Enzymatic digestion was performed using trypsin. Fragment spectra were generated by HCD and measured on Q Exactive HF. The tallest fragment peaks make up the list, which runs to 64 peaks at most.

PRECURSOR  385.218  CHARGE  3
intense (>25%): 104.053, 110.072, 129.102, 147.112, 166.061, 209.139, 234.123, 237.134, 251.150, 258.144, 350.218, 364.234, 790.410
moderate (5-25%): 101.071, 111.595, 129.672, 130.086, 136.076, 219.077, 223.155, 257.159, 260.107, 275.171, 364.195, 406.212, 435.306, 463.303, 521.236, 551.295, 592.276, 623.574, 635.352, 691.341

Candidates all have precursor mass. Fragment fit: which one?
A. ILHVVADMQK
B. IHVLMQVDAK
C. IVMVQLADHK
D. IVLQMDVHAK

(A)
The number of matched b and y ions is 9 for A, 5 for B, 1 for C and 1 for D.

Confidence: fairly high
Not ruled out: IHLVVADMQK - very low
What each peak is (first sequence): immonium Q at 101.071; immonium M at 104.053; immonium H at 110.072; y1-H2O at 129.102; y1-NH3 at 130.086; y1 at 147.112; HV-CO internal at 209.139; LH-CO internal at 223.155; HV internal at 237.134; LH internal at 251.150; y2-H2O at 257.159; y2-NH3 at 258.144; MQ internal at 260.107; y2 at 275.171; LHV internal at 350.218; b3 at 364.234; y3 at 406.212; a4 at 435.306; b4 at 463.303; y4 at 521.236; y5 at 592.276; y6 at 691.341; y7 at 790.410